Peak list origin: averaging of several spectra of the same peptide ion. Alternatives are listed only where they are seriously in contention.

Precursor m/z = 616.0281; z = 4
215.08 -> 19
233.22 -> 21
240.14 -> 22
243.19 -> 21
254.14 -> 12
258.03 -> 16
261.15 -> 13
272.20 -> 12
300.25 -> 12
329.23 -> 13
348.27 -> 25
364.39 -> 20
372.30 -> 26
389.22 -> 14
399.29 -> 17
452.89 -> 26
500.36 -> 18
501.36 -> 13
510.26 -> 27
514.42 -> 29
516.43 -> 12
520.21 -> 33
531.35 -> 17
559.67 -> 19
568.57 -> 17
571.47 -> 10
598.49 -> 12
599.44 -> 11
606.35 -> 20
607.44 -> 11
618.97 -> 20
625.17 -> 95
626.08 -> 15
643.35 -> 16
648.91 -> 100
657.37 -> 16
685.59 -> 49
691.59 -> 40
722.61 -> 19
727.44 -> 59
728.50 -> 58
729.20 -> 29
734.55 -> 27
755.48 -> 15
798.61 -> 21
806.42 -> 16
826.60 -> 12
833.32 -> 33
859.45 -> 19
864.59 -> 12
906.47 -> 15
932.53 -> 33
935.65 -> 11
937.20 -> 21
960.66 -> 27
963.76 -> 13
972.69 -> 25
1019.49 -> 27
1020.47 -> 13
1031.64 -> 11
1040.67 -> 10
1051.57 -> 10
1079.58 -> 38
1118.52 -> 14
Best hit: EMEQAGLRPSLMVDC[Carbamidomethyl]SHGN[Deamidated]SNK
Estimated probability: 75%
Alternative assignments: EMEQAGLRPSLMVDC[Carbamidomethyl]SHGNSN[Deamidated]K (25%)
The peaks do not settle the modification site.
Protein: Phospho-2-dehydro-3-deoxyheptonate aldolase, Tyr-sensitive (aroF, P00888); Protein's organism: Escherichia coli
Peak assignments (top candidate):
215.08 -> 19 ?
233.22 -> 21 a2
240.14 -> 22 ?
243.19 -> 21 b2-H2O or y2-H2O
254.14 -> 12 ?
258.03 -> 16 ?
261.15 -> 13 y2 or b2
272.20 -> 12 ?
300.25 -> 12 ?
329.23 -> 13 y6++
348.27 -> 25 y3
364.39 -> 20 ?
372.30 -> 26 ?
389.22 -> 14 ?
399.29 -> 17 ?
452.89 -> 26 y8++
500.36 -> 18 ?
501.36 -> 13 ?
510.26 -> 27 ?
514.42 -> 29 ?
516.43 -> 12 ?
520.21 -> 33 y5
531.35 -> 17 ?
559.67 -> 19 ?
568.57 -> 17 y15+++
571.47 -> 10 ?
598.49 -> 12 ?
599.44 -> 11 ?
606.35 -> 20 ?
607.44 -> 11 ?
618.97 -> 20 ?
625.17 -> 95 y11++ or y17+++
626.08 -> 15 ?
643.35 -> 16 ?
648.91 -> 100 y18+++
657.37 -> 16 y6
685.59 -> 49 ?
691.59 -> 40 y19+++
722.61 -> 19 ?
727.44 -> 59 ?
728.50 -> 58 ?
729.20 -> 29 ?
734.55 -> 27 b20+++ or y20+++
755.48 -> 15 ?
798.61 -> 21 ?
806.42 -> 16 ?
826.60 -> 12 ?
833.32 -> 33 ?
859.45 -> 19 b15++
864.59 -> 12 ?
906.47 -> 15 ?
932.53 -> 33 ?
935.65 -> 11 ?
937.20 -> 21 y17++
960.66 -> 27 ?
963.76 -> 13 ?
972.69 -> 25 y18++
1019.49 -> 27 y9
1020.47 -> 13 y9 isotope
1031.64 -> 11 ?
1040.67 -> 10 ?
1051.57 -> 10 ?
1079.58 -> 38 ?
1118.52 -> 14 y10

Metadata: Sample: Escherichia coli. Precursors were fragmented using HCD. The fragment scans are low resolution (about ±0.5 m/z).